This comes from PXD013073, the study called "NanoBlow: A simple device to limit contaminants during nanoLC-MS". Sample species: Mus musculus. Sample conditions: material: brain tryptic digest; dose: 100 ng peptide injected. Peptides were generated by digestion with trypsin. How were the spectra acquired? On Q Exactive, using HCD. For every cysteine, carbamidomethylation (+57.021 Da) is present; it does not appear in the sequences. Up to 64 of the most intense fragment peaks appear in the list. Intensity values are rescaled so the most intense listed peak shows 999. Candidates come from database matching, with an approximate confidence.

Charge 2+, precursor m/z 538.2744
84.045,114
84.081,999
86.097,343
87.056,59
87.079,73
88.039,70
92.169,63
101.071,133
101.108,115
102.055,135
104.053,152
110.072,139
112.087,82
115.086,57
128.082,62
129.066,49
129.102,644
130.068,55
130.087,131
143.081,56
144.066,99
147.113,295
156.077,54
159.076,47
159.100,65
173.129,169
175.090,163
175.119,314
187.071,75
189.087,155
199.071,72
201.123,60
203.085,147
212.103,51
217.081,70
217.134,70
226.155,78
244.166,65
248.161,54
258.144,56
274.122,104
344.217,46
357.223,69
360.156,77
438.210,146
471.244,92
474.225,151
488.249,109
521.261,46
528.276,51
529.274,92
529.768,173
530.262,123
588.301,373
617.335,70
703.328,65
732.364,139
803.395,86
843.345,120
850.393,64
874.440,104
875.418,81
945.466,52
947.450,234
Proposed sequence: KPFDPENTK, 99%
Formula: C48H74N12O16
Theoretical neutral mass: 1074.5346 Da
Precursor error: -0.3 ppm
Backbone bonds with an ion: 6 of 8
Protein: Alpha-1-antitrypsin 1-5 (Serpina1e, Q00898)
Residues: 214-222
Observed mass: 1074.534 Da
Order taken from the database: P5-N7
Marked peaks: {"84.045": "immonium E-H2O", "84.081": "immonium K-NH3", "87.056": "immonium N", "88.039": "immonium D", "101.108": "a_1", "102.055": "immonium E", "129.102": "y_1-H2O", "130.087": "y_1-NH3", "147.113": "y_1", "226.155": "b_2", "248.161": "y_2", "360.156": "int PFD", "474.225": "y_8++", "488.249": "b_4", "529.274": "precursor-H2O++", "529.768": "precursor-NH3++", "588.301": "y_5", "703.328": "y_6", "850.393": "y_7", "947.450": "y_8"}